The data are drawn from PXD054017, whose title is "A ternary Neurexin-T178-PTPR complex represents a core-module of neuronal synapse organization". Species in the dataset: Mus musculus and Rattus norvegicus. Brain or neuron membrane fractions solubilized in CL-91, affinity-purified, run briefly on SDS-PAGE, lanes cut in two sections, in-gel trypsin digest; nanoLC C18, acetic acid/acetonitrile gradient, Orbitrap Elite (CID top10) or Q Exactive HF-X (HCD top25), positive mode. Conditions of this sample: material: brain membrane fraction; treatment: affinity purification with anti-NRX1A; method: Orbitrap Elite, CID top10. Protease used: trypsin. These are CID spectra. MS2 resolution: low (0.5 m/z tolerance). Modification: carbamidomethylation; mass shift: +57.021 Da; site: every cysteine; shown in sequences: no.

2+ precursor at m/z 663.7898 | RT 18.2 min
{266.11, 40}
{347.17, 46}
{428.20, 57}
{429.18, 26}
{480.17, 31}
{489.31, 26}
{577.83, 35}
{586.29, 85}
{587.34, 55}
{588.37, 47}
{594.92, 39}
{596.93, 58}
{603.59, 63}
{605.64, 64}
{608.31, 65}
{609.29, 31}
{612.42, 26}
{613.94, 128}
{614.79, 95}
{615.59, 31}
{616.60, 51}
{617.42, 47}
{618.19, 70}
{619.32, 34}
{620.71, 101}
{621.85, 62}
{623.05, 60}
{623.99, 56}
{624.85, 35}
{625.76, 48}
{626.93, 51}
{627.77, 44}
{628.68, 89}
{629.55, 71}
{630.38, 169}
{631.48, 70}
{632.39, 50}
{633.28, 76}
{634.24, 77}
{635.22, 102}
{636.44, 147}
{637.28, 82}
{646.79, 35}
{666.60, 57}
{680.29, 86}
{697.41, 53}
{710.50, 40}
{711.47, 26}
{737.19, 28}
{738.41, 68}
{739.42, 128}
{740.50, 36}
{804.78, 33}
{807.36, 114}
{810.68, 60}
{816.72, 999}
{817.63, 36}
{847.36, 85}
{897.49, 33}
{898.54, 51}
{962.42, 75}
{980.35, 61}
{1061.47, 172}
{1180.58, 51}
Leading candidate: HQVN[+0.9840]GCPADAEK, 0.98
Modified residues: deamidation on N4; Elemental formula: C53H83N17O21S; Calculated mass: 1325.5670 Da; Precursor mass error: -1.5 ppm; Explained intensity: 19%; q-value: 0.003
Explained peaks:
{266.11, 40} b2
{347.17, 46} unassigned
{428.20, 57} unassigned
{429.18, 26} unassigned
{480.17, 31} b4
{489.31, 26} unassigned
{577.83, 35} unassigned
{586.29, 85} y11-H2O²⁺
{587.34, 55} unassigned
{588.37, 47} unassigned
{594.92, 39} unassigned
{596.93, 58} unassigned
{603.59, 63} unassigned
{605.64, 64} unassigned
{608.31, 65} unassigned
{609.29, 31} unassigned
{612.42, 26} y6-H2O
{613.94, 128} unassigned
{614.79, 95} unassigned
{615.59, 31} unassigned
{616.60, 51} unassigned
{617.42, 47} unassigned
{618.19, 70} unassigned
{619.32, 34} unassigned
{620.71, 101} unassigned
{621.85, 62} unassigned
{623.05, 60} unassigned
{623.99, 56} unassigned
{624.85, 35} unassigned
{625.76, 48} unassigned
{626.93, 51} unassigned
{627.77, 44} unassigned
{628.68, 89} unassigned
{629.55, 71} unassigned
{630.38, 169} y6
{631.48, 70} y6+i
{632.39, 50} unassigned
{633.28, 76} unassigned
{634.24, 77} unassigned
{635.22, 102} unassigned
{636.44, 147} unassigned
{637.28, 82} unassigned
{646.79, 35} unassigned
{666.60, 57} unassigned
{680.29, 86} b6-NH3
{697.41, 53} b6
{710.50, 40} unassigned
{711.47, 26} unassigned
{737.19, 28} unassigned
{738.41, 68} unassigned
{739.42, 128} unassigned
{740.50, 36} unassigned
{804.78, 33} unassigned
{807.36, 114} unassigned
{810.68, 60} unassigned
{816.72, 999} unassigned
{817.63, 36} unassigned
{847.36, 85} y8
{897.49, 33} unassigned
{898.54, 51} unassigned
{962.42, 75} unassigned
{980.35, 61} b9
{1061.47, 172} y10
{1180.58, 51} b11